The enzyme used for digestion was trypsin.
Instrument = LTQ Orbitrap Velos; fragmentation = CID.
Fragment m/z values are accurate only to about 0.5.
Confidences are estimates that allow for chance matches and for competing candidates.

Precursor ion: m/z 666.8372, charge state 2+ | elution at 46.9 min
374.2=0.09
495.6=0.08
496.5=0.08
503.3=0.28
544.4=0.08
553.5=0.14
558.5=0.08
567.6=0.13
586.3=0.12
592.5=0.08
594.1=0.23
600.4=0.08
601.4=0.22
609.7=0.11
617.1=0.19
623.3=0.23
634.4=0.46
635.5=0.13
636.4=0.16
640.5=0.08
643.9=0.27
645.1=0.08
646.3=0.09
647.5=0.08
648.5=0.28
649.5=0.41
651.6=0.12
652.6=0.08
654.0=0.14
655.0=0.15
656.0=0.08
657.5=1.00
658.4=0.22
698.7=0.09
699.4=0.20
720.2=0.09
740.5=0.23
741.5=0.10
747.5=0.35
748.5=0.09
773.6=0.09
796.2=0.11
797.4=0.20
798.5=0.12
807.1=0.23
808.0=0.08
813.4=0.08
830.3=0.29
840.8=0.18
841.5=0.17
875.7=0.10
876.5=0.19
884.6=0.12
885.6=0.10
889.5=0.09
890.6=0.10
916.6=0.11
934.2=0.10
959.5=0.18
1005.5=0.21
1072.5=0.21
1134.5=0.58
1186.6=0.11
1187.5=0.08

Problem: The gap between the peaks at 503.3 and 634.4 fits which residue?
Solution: A gap of 131.1 fits methionine (M), residue mass 131.0.

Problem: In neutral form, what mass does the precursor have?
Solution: Neutral mass = 2 × (m/z − 1.00728) = 1331.660 Da.

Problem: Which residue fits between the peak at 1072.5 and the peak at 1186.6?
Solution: The step is 114.1; asparagine (N) has residue mass 114.0 and matches it.

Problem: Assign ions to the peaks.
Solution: y4 at 503.3, y5 +M at 634.4, y6 +L at 747.5, y7 +E at 876.5, y8 +E at 1005.5, y9 +E at 1134.5, b5 at 586.3, b6 +L at 699.4, b8 +ME at 959.5, b9 +L at 1072.5, b10 +N at 1186.6, y3 or y6^2 at 374.2, p-H2O^2 at 657.5, y5 isotope at 635.5, y6 isotope at 748.5, b10 isotope at 1187.5

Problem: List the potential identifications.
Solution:
  VVEEELMELNK 99%